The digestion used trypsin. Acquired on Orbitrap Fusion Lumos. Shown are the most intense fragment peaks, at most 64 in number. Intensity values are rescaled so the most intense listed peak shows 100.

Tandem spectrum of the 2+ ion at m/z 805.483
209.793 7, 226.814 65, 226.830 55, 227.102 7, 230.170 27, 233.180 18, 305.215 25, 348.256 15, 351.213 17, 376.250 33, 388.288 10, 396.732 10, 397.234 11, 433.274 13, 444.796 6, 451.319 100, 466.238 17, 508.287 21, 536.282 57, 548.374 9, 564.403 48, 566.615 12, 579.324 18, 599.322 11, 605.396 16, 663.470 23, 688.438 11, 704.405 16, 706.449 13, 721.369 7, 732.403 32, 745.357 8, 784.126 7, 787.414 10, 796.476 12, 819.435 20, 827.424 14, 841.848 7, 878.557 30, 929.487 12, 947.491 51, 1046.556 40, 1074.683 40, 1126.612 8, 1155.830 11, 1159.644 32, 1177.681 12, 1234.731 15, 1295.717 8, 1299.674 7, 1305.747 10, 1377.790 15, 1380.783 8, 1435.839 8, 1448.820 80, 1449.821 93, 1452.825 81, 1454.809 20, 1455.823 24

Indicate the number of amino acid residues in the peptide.
The peptide is 10 residues long.

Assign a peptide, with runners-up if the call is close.
(tmtpro)-AGCPVSQVLK(tmtpro) - 0.99

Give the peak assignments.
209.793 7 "none", 226.814 65 "none", 226.830 55 "none", 227.102 7 "none", 230.170 27 "none", 233.180 18 "none", 305.215 25 "tag ion", 348.256 15 "a1", 351.213 17 "none", 376.250 33 "b1", 388.288 10 "none", 396.732 10 "none", 397.234 11 "none", 433.274 13 "b2", 444.796 6 "none", 451.319 100 "y1", 466.238 17 "none", 508.287 21 "a3", 536.282 57 "b3", 548.374 9 "none", 564.403 48 "y2", 566.615 12 "none", 579.324 18 "none", 599.322 11 "none", 605.396 16 "none", 663.470 23 "y3", 688.438 11 "none", 704.405 16 "a5", 706.449 13 "none", 721.369 7 "none", 732.403 32 "b5", 745.357 8 "none", 784.126 7 "none", 787.414 10 "none", 796.476 12 "precursor-H2O++", 819.435 20 "b6", 827.424 14 "none", 841.848 7 "none", 878.557 30 "y5", 929.487 12 "b7-H2O", 947.491 51 "b7", 1046.556 40 "b8", 1074.683 40 "y7", 1126.612 8 "none", 1155.830 11 "none", 1159.644 32 "b9", 1177.681 12 "y8", 1234.731 15 "none", 1295.717 8 "none", 1299.674 7 "none", 1305.747 10 "none", 1377.790 15 "none", 1380.783 8 "none", 1435.839 8 "none", 1448.820 80 "none", 1449.821 93 "none", 1452.825 81 "none", 1454.809 20 "none", 1455.823 24 "none"

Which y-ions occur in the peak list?
y1, y2, y3, y5, y7 and y8.